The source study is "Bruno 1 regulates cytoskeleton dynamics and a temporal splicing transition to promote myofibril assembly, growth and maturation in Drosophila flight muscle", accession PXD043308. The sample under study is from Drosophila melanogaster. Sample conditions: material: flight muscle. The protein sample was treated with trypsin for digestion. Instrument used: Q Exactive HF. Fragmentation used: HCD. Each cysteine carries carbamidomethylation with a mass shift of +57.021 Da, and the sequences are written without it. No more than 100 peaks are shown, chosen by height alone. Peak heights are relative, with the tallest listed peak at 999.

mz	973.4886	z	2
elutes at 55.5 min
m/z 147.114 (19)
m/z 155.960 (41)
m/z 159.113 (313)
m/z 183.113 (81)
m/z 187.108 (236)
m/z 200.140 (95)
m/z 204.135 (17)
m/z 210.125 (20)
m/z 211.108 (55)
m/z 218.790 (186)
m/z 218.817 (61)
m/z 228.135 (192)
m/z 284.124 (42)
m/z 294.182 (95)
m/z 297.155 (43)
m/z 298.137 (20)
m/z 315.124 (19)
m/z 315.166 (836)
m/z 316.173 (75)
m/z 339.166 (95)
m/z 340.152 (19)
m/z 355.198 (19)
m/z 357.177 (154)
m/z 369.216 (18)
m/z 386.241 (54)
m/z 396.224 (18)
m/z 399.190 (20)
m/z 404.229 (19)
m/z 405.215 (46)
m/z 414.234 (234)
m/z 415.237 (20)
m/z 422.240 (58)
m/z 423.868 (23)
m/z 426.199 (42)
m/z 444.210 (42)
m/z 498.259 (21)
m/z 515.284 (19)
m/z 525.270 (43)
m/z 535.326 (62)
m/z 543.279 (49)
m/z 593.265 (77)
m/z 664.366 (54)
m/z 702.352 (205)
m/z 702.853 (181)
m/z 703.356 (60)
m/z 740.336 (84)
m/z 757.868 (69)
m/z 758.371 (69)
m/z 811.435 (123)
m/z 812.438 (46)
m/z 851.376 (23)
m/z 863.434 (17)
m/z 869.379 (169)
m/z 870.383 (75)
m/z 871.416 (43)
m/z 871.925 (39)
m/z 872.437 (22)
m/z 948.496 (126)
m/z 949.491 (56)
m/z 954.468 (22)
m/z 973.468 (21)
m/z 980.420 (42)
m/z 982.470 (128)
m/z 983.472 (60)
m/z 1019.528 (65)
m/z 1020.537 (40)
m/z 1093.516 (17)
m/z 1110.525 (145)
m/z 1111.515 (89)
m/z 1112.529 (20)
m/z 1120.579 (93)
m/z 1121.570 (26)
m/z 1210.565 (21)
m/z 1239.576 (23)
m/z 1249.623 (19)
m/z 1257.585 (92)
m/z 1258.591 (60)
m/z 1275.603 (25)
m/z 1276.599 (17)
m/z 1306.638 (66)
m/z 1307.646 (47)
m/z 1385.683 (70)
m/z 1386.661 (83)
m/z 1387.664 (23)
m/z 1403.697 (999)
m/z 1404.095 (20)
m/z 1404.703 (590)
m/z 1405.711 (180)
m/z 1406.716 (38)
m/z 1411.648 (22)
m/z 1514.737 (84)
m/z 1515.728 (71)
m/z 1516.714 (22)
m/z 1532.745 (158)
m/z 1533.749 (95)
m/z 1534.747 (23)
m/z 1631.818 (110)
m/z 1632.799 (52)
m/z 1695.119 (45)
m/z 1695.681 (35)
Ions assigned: 147.114 y1 +K, 294.182 y2 +F, 422.240 y3 +Q, 535.326 y4 +I, 664.366 y5 +E, 811.435 y6 +F, 948.496 y7 +H, 1019.528 y8 +A, 1120.579 y9 +T, 1249.623 y10 +E, 1306.638 y11 +G, 1403.697 y12 +P, 702.352 y12²⁺, 1532.745 y13 +E, 1631.818 y14 +V, 187.108 b2 +SV, 315.166 b3 +Q, 414.234 b4 +V, 543.279 b5 +E, 1411.648 b13, 404.229 y3-H2O, 405.215 y3-NH3, 1385.683 y12-H2O, 1386.661 y12-NH3, 1514.737 y13-H2O, 757.868 y13-H2O²⁺, 297.155 b3-H2O, 298.137 b3-NH3, 396.224 b4-H2O, 525.270 b5-H2O, 159.113 a2, 386.241 a4, 515.284 a5, 200.140 VQ-CO internal, 228.135 VQ internal, 284.124 EPG internal, 339.166 QVE-H2O internal, 357.177 QVE internal, 593.265 PGETAH internal, 316.173 b3 isotope, 415.237 b4 isotope, 702.853 y12²⁺ isotope, 703.356 y12²⁺ 2nd isotope, 758.371 y13-H2O²⁺ isotope, 812.438 y6 isotope, 949.491 y7 isotope, 1020.537 y8 isotope, 1307.646 y11 isotope, 1387.664 y12-NH3 isotope, 1404.703 y12 isotope, 1405.711 y12 2nd isotope, 1406.716 y12 3rd isotope, 1515.728 y13-H2O isotope, 1533.749 y13 isotope, 1534.747 y13 2nd isotope
Best candidate: SVQVEPGETAHFEIQFK
Estimated probability: 0.99
Calculated mass: 1944.9581 Da | Intensity explained: 76% | Backbone bonds with an ion: 15 of 16 | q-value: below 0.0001 | Protein match: Protein Obscurin (Obsc, A8DYP0) | Residues: 1025-1041 | Neutral mass: 1944.963 Da | Order not shown by the fragments: S1-V2